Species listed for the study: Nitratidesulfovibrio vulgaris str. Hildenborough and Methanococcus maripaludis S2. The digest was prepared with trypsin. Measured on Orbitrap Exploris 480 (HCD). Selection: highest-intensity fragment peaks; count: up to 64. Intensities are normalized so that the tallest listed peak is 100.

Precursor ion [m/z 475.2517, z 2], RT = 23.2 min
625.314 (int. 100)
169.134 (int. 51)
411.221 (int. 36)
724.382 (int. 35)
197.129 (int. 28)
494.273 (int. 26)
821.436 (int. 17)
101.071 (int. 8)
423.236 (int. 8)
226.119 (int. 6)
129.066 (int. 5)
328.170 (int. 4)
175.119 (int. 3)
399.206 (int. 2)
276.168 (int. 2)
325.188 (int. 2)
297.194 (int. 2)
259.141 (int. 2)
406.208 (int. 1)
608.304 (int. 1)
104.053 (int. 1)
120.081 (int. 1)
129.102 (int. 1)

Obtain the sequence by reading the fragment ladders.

The precursor appears at m/z 475.2517 with charge 2+; its neutral mass is 948.489 Da.

y ladder (C-terminus first), start = water + proton (19.018):
y1 175.119: +156.101 = R
y2 276.168: +101.049 = T
y3 423.236: +147.068 = F
y4 494.273: +71.037 = A
y5 625.314: +131.041 = M
y6 724.382: +99.068 = V
y7 821.436: +97.054 = P
Delta mass, final y ion to intact peptide (MH+): 128.06 = a gap that could be Q, or A + G

The b-ion series, read from the N-terminus, with a start of 1.007 (one proton):
b ion 129.066: +128.059 = a gap that could be Q, or A + G
b ion 226.119: +97.053 = P
b ion 325.188: +99.069 = V

Sequence with mass gaps: <128.059>PVMAFTR.

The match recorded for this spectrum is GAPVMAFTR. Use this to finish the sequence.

- GA: calculated 128.059, observed 128.059
The peptide's calculated mass is 948.485 Da.

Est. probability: 0.99
Marked peaks: a2 101.07, imm. M 104.05, imm. F 120.08, b2 129.07, int. PV-CO 169.13, y1 175.12, int. PV 197.13, b3 226.12, y2-NH3 259.14, y2 276.17, a4 297.19, b4 325.19, int. PVM 328.17, int. APVM 399.21, y3-NH3 406.21, y7 2+ 411.22, y3 423.24, y4 494.27, y5 625.31, y6 724.38, y7 821.44